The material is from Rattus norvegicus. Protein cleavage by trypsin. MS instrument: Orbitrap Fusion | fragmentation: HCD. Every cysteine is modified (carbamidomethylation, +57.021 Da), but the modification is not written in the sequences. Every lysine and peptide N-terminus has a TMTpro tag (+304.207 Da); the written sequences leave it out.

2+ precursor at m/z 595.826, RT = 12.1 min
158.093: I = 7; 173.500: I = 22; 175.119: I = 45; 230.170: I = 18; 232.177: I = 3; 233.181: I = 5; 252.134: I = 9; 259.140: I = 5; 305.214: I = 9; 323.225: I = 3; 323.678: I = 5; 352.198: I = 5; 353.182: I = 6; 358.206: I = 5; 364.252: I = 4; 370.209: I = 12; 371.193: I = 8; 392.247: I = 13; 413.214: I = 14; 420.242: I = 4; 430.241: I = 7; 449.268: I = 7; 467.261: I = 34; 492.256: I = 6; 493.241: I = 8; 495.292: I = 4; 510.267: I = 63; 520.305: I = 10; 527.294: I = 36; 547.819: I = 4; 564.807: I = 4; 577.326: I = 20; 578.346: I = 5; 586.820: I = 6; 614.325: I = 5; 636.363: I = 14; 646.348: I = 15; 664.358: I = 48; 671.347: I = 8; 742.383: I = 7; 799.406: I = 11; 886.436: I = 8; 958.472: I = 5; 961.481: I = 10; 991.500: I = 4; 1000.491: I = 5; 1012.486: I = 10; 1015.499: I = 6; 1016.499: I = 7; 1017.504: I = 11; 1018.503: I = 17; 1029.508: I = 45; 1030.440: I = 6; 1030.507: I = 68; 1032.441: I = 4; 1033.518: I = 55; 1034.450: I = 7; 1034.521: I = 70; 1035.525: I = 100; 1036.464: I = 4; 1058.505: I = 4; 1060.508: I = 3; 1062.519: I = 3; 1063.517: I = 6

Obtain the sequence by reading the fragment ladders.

The precursor has m/z 595.826 and charge 2+, which gives a neutral mass of 1189.637 Da.

Stepping through the y ions from the C-terminus, beginning from water plus a proton (19.018):
y1 175.119: +156.101 = R
y? 430.241: +255.122 = residues not identified by this step
y? 527.294: +97.053 = P
y? 614.325: +87.031 = S
y? 671.347: +57.022 = G
y? 742.383: +71.036 = A
y? 799.406: +57.023 = G
Step from the final y ion to the whole peptide (MH+): 391.24 = S with the terminal +304.21

b series, read from the N-terminus, beginning at a proton (1.007):
b1 392.247: +391.240 = S with the terminal +304.21
b2 449.268: +57.021 = G
b3 520.305: +71.037 = A
b4 577.326: +57.021 = G
b5 664.358: +87.032 = S

The steps fix SGAGSP(255.122 Da)R, where a mass stands for residues that they leave open.

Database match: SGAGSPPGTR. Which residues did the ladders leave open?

255.122 = PGT (calculated 255.122)
Total: 1189.638 Da calculated, 1189.637 Da from the precursor.

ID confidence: 0.99
Assigned peaks:
| m/z | ion |
|---|---|
| 158.093 | y1-NH3 |
| 175.119 | y1 |
| 252.134 | int(PPG) |
| 259.140 | y2-NH3 |
| 305.214 | cleaved tag |
| 353.182 | int(PPGT) |
| 364.252 | a1 |
| 392.247 | b1 |
| 413.214 | y4-NH3 |
| 430.241 | y4 |
| 449.268 | b2 |
| 510.267 | y5-NH3 |
| 520.305 | b3 |
| 527.294 | y5 |
| 577.326 | b4 |
| 586.820 | precursor-H2O 2+ |
| 614.325 | y6 |
| 636.363 | a5 |
| 646.348 | b5-H2O |
| 664.358 | b5 |
| 671.347 | y7 |
| 742.383 | y8 |
| 799.406 | y9 |